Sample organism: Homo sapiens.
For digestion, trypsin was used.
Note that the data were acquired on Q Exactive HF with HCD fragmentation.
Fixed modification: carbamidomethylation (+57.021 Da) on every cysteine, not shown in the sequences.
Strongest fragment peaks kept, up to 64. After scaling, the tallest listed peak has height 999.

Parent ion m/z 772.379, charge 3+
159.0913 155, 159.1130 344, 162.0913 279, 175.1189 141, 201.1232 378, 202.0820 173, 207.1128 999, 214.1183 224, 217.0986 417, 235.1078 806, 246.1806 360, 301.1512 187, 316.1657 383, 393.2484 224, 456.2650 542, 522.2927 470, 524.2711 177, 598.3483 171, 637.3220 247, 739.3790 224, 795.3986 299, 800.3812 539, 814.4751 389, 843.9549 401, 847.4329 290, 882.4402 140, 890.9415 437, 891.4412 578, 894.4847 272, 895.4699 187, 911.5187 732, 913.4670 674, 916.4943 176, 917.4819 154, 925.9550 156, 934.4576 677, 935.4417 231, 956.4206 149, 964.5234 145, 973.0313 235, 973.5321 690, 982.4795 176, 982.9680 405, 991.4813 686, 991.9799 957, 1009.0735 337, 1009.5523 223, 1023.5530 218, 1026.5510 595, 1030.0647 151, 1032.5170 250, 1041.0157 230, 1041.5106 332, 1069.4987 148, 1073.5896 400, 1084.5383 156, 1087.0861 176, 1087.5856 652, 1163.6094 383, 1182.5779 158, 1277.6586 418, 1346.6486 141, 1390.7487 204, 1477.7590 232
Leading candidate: FSVNSSSESLNHLLYDEFVK (0.99)
Modified residues: none | Theoretical neutral mass: 2314.1117 Da | Share of listed intensity explained: 63% | Bond coverage: 17 of 19 | Source protein: DNA-dependent protein kinase catalytic subunit (PRKDC, P78527) | Position in protein: 551-570 | Measured neutral mass: 2314.115 Da | Residues whose order the peaks leave open: S7-E8, V19-K20
Fragment annotation: 246.1806: y2, 393.2484: y3, 522.2927: y4, 637.3220: y5, 800.3812: y6, 913.4670: y7, 1026.5510: y8, 1163.6094: y9, 1277.6586: y10, 1390.7487: y11, 1477.7590: y12, 739.3790: y12++, 847.4329: y14++, 890.9415: y15++, 934.4576: y16++, 991.4813: y17++, 1041.0157: y18++, 1084.5383: y19++, 235.1078: b2, 895.4699: y7-H2O, 795.3986: y13-NH3++, 882.4402: y15-NH3++, 925.9550: y16-NH3++, 982.4795: y17-H2O++, 982.9680: y17-NH3++, 217.0986: b2-H2O, 316.1657: b3-H2O, 207.1128: a2, 201.1232: internal SL, 202.0820: internal NS, 214.1183: internal VN, 301.1512: internal SVN, 891.4412: y15++ M+1, 991.9799: y17++ M+1, 1041.5106: y18++ M+1